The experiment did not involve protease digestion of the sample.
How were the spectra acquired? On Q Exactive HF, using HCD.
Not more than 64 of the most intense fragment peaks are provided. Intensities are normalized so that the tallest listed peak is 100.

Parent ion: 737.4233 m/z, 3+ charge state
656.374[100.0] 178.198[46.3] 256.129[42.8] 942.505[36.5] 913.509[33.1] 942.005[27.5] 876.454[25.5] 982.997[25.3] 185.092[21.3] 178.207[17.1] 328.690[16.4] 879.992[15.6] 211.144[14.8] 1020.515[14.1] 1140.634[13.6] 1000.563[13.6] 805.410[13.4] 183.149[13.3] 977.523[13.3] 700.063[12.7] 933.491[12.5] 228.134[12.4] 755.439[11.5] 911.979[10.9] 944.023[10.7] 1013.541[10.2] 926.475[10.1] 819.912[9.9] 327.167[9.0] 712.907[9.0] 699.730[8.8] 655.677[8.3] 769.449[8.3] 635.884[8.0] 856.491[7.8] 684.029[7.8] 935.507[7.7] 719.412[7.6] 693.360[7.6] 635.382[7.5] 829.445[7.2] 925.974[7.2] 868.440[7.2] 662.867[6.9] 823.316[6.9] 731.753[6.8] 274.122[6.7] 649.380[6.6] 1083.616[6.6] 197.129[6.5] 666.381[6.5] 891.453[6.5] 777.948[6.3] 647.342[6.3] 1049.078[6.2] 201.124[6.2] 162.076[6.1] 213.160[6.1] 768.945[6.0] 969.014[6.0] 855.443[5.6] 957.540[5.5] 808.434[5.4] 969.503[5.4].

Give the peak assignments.
183.15,a2
211.14,b2
228.13,internal IGG
328.69,y6^2
649.38,b12^2
656.37,y6
666.38,b6
699.73,y20^3
700.06,y20^3 isotope
719.41,b14-H2O^2
731.75,p-NH3^3
755.44,y7
768.95,b15-H2O^2
769.45,b15-H2O^2 isotope
777.95,b15^2
829.45,b7
856.49,y8
879.99,y17^2
913.51,y9
935.51,y18-NH3^2
944.02,y18^2
957.54,b8
1000.56,y19^2
1083.62,y11
1140.63,y12

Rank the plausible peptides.
1. LPLQDVYKIGGIGTVPVGRVE: very high